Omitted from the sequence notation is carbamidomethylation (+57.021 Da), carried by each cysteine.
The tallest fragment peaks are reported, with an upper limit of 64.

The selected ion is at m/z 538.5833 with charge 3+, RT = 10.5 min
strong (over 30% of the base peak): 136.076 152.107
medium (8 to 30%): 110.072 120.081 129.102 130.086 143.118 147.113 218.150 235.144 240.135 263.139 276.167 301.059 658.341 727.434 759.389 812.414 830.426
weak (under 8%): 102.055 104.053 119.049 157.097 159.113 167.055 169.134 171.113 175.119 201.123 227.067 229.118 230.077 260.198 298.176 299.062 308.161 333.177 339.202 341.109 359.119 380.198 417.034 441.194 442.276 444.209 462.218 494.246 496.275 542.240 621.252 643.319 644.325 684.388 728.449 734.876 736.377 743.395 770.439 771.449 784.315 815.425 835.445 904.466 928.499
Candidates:
#1 YVEDNYATK[Crotonyl]EDAK: 99%
Chemical formula: C71H104N16O27; Monoisotopic mass: 1612.7257 Da; Error: +1.5 ppm; Bond coverage: 9 of 12; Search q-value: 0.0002; Source protein: Acetate kinase (ackA, P0A6A5); Position in protein: 288-300; Observed mass: 1612.728 Da
Peaks accounted for: {"immonium Y": 136.076, "a2": 235.144, "y6": 759.389, "y1-H2O": 129.102, "y1": 147.113, "y2": 218.150, "y1-NH3": 130.086, "y5": 658.341, "y7": 830.426, "y7-H2O": 812.414, "b2": 263.139, "y4": 462.218, "b5": 621.252, "y3": 333.177, "TK[Crotonyl] internal": 298.176, "EDN-H2O internal": 341.109, "EDN internal": 359.119, "y2-NH3": 201.123, "y4-H2O": 444.209, "DN internal": 230.077, "b6": 784.315, "VE internal": 229.118, "immonium E": 102.055, "y6++": 380.198}

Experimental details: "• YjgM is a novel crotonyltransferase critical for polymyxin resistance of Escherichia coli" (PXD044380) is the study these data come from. Taxon: Escherichia coli. Sample details: material: whole-cell protein; genotype: wild type; extract: crotonyl-lysine peptide enrichment. Enzyme used for proteolysis: trypsin. The fragmentation method was HCD, and the measurements were made on Q Exactive.